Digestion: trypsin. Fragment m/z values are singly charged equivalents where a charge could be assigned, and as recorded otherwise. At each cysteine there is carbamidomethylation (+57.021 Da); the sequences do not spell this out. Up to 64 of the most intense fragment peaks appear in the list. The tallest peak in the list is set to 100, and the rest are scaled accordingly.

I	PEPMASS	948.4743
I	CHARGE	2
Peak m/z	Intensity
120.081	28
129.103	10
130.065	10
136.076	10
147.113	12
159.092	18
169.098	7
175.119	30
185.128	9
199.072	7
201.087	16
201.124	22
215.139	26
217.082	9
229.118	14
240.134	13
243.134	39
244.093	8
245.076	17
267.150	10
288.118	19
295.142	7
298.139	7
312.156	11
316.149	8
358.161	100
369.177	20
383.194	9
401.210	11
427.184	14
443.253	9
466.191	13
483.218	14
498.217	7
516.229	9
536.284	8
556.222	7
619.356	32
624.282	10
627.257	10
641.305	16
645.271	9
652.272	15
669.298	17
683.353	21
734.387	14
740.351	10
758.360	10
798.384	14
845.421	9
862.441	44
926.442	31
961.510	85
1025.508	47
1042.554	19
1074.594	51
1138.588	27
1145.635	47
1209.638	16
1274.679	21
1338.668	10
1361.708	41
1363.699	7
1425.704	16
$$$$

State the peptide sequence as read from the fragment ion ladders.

The precursor ion (m/z 948.4743, charge 2+) has a neutral mass of 1894.934 Da.

The y series goes from the C-terminus, and its starting value is water plus a proton (19.018):
y1 175.119: +156.101 = R
y 536.284: +361.165 = a gap that this step does not resolve
y 683.353: +147.069 = F
y 798.384: +115.031 = D
y 926.442: +128.058 = Q
y 1025.508: +99.066 = V
y 1138.588: +113.080 = L/I
y 1209.638: +71.050 = A
y 1338.668: +129.030 = E
y 1425.704: +87.036 = S
Gap from the last y ion to MH+: 470.24 = a gap that this step does not resolve

b series, reading in from the N-terminus, initial value a proton (1.007):
b2 243.134: +242.127 = a gap that fits E + L/I, or K + N (order open)
b3 358.161: +115.027 = D
b 758.360: +400.199 = a gap that this step does not resolve

Across the two ladders, b 358.161 to the complement of y 1425.704: 113.08 = L/I

Sequence with mass gaps: <gap 242.127>DLSEALVQDF<gap 361.165>R. L stands for leucine or isoleucine, which have the same mass.

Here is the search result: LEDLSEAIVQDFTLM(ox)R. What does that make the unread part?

LE weighs 242.127, for the gap of 242.127.
TLM(ox) weighs 361.167, for the gap of 361.165.
The whole peptide comes to 1894.935 Da, against 1894.934 measured.

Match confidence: 99%
Annotation: imm. F 120.081, y1 175.119, a2 215.139, b2 243.134, internal SEA 288.118, internal DLS-H2O 298.139, internal DLS 316.149, b3 358.161, y4 536.284, y5-CH4SO 619.356, y5 683.353, y6-CH4SO 734.387, b7-H2O 740.351, b7 758.360, y6 798.384, y7-CH4SO 862.441, y7 926.442, y8-CH4SO 961.510, y8 1025.508, y9-CH4SO 1074.594, y9 1138.588, y10-CH4SO 1145.635, y10 1209.638, y11-CH4SO 1274.679, y11 1338.668, y12-CH4SO 1361.708, y12 1425.704